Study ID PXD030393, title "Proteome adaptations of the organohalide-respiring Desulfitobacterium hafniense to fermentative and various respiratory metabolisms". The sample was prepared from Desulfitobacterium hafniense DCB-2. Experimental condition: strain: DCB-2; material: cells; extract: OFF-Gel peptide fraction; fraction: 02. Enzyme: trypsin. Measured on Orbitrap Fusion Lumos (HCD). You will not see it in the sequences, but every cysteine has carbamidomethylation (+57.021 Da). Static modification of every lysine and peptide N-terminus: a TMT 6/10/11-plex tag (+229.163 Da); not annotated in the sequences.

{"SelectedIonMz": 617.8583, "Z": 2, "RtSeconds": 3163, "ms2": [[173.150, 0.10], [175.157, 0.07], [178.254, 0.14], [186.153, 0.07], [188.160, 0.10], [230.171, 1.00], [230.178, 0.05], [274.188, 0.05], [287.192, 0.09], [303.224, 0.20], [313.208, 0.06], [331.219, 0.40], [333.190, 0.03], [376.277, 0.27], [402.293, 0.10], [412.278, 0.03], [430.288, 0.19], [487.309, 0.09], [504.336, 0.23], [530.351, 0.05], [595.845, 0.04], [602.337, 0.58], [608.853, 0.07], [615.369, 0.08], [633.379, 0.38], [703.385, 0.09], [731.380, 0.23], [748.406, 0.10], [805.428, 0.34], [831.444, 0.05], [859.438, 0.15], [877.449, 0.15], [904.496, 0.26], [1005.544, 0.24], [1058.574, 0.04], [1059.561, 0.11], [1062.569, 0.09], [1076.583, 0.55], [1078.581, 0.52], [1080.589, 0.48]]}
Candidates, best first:
1) TVGDEQK (very strong, 99%)
Error: +4.0 ppm; Intensity explained: 61%; Bonds covered: 6 of 6; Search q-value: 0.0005; Protein: Putative cell wall binding repeat 2-containing protein (Dhaf_4483, B8FWI6); Protein's organism: Desulfitobacterium hafniense; Precursor neutral mass: 1233.702 Da; Residues the ladder does not order: none
Ions assigned:
* 376.277 = y1
* 504.336 = y2
* 633.379 = y3
* 748.406 = y4
* 805.428 = y5
* 904.496 = y6
* 331.219 = b1
* 430.288 = b2
* 487.309 = b3
* 602.337 = b4
* 731.380 = b5
* 859.438 = b6
* 615.369 = y3-H2O
* 412.278 = b2-H2O
* 303.224 = a1
* 402.293 = a2
* 703.385 = a5
* 831.444 = a6
* 608.853 = precursor-H2O 2+
* 230.171 = whole tag